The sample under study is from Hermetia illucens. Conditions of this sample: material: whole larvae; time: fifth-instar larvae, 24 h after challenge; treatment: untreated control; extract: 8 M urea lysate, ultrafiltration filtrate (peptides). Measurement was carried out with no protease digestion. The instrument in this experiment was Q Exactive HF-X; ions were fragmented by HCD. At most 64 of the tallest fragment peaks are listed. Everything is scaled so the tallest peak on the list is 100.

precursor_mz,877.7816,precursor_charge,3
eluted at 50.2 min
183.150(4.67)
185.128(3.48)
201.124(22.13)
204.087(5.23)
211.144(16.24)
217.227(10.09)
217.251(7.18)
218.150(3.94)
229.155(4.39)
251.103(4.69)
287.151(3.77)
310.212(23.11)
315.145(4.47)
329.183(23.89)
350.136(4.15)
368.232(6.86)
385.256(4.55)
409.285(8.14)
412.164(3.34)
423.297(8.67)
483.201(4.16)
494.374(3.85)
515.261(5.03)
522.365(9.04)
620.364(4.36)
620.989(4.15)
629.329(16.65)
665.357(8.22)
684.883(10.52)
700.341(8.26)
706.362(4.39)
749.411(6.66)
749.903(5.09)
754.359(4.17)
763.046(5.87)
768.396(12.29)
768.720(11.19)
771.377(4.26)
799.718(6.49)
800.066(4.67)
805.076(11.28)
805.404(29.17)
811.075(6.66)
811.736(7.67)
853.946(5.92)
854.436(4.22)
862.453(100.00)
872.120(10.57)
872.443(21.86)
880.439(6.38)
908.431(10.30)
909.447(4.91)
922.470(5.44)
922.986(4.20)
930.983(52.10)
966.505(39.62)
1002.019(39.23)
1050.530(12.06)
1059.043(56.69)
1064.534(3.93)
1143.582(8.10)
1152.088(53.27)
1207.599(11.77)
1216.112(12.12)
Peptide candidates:
#1 SLQWNAAHPEEEREQINTLPLR [0.99]
Mods: none
Chemical formula: C114H179N35O37
Calculated monoisotopic mass: 2630.3201 Da
Explained intensity: 65%
Source protein: Pupal cuticle protein Edg-78E (HERILL_LOCUS13174, A0A7R8Z2D0)
Position in protein: 110-131
Taxon: Hermetia illucens
Order not fixed by the main ion series: S1-L2, P9-E10, R13-L19, P20-R22
Annotation: 385.256 is y(3)+; 620.364 is y(10)++; 684.883 is y(11)++; 749.411 is y(12)++; 862.453 is y(14)++; 930.983 is y(15)++; 966.505 is y(16)++; 1002.019 is y(17)++; 1059.043 is y(18)++; 1152.088 is y(19)++; 1216.112 is y(20)++; 811.075 is y(20)+++; 201.124 is b(2)+; 329.183 is b(3)+; 515.261 is b(4)+; 700.341 is b(6)+; 771.377 is b(7)+; 908.431 is b(8)+; 368.232 is y(3)-NH3+; 853.946 is y(14)-NH3++; 922.470 is y(15)-NH3++; 1050.530 is y(18)-NH3++; 1207.599 is y(20)-NH3++; 754.359 is b(7)-NH3+; 880.439 is a(8)+; 183.150 is internal-LP-CO; 211.144 is internal-LP; 287.151 is internal-QW-CO; 315.145 is internal-QW